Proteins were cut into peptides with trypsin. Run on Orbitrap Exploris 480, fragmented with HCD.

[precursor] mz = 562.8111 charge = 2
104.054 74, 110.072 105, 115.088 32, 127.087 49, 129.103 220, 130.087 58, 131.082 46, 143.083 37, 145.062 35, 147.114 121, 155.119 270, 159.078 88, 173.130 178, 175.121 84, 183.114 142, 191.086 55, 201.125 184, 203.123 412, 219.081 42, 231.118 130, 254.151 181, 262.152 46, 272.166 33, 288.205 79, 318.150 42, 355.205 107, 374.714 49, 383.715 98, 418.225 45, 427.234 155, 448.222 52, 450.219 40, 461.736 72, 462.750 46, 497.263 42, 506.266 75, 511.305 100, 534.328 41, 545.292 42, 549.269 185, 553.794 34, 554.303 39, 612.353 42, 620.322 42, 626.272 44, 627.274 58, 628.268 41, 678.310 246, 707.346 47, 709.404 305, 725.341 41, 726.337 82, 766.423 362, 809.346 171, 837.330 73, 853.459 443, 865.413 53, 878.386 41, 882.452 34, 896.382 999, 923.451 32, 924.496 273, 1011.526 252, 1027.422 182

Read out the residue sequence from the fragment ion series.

With m/z 562.8111 and charge 2+, the precursor has a neutral mass of 1123.608 Da.

Reading from the C-terminal end, the y series starts at water plus a proton (19.018):
y1 147.114: +128.096 = K
y ion 511.305: +364.191 = unidentified residues
y ion 612.353: +101.048 = T
y ion 709.404: +97.051 = P
y ion 766.423: +57.019 = G
y ion 853.459: +87.036 = S
y ion 924.496: +71.037 = A
y ion 1011.526: +87.030 = S
Delta (MH+ - last y): 113.09 = L/I

b series, reading in from the N-terminus, initial value a proton (1.007):
b2 201.125: +200.118 = perhaps L/I + S, or T + V (order unknown)
b3 272.166: +71.041 = A
b ion 865.413: +593.247 = unidentified residues
MH+ minus water minus the last b ion: 241.19 = perhaps K + L/I (order unknown)

The complement of y 511.305 lies 251.10 from b 865.413: perhaps H + N (order unknown)
The complement of y 147.114 lies 113.10 from b 865.413: L/I

That gives LSASGPT[251.10]LK; these steps do not settle the rest. Read L as L or I.

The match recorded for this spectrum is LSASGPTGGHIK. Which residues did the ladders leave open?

Gap 251.10 -> GGH (251.102)
Its calculated mass is 1123.599 Da, and the precursor gives 1123.608.

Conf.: 99%
Labelled peaks: 853.459 = y9 | 766.423 = y8 | 709.404 = y7 | 924.496 = y10 | 1011.526 = y11 | 129.103 = y1-H2O | 201.125 = b2 | 254.151 = b3-H2O | 173.130 = a2 | 427.234 = y9++ | 183.114 = b2-H2O | 147.114 = y1 | 355.205 = y7++ | 110.072 = imm(H) | 511.305 = y5 | 383.715 = y8++ | 159.078 = internal SA | 506.266 = y11++ | 130.087 = y1-NH3 | 865.413 = b10 | 374.714 = y8-H2O++ | 462.750 = y10++ | 131.082 = internal SA-CO | 418.225 = y9-H2O++ | 612.353 = y6 | 497.263 = y11-H2O++ | 554.303 = parent-NH3++ | 145.062 = internal SG | 553.794 = parent-H2O++ | 272.166 = b3